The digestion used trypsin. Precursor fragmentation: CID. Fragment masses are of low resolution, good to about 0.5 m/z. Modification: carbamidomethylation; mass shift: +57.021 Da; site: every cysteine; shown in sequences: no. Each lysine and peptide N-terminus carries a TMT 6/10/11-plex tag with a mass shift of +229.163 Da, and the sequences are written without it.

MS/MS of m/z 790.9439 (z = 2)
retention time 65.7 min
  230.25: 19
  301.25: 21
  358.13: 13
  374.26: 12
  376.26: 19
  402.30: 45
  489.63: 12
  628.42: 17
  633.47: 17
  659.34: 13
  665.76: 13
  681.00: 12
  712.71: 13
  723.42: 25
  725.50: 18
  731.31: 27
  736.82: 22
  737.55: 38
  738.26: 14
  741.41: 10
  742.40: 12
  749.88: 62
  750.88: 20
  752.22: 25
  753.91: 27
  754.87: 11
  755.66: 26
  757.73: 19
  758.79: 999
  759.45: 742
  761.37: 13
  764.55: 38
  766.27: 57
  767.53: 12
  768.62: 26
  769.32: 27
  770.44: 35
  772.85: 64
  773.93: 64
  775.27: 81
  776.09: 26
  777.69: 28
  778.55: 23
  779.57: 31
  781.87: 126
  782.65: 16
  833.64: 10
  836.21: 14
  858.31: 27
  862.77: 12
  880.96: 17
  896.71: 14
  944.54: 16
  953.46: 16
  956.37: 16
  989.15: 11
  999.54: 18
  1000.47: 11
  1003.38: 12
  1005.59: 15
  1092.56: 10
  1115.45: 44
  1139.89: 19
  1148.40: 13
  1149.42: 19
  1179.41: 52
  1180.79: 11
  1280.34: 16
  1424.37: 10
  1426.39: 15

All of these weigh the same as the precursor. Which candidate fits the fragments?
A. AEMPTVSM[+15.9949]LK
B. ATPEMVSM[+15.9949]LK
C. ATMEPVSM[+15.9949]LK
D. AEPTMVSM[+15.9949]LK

Final answer: B, ATPEMVSM[+15.9949]LK. b and y ions matched to peaks: 8 for A, 12 for B, 10 for C and 10 for D.

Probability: 98%
Assignments: [(301.25, "b1"), (402.30, "b2"), (723.42, "y4"), (731.31, "a5"), (759.45, "b5"), (781.87, "precursor-H2O++"), (858.31, "b6")]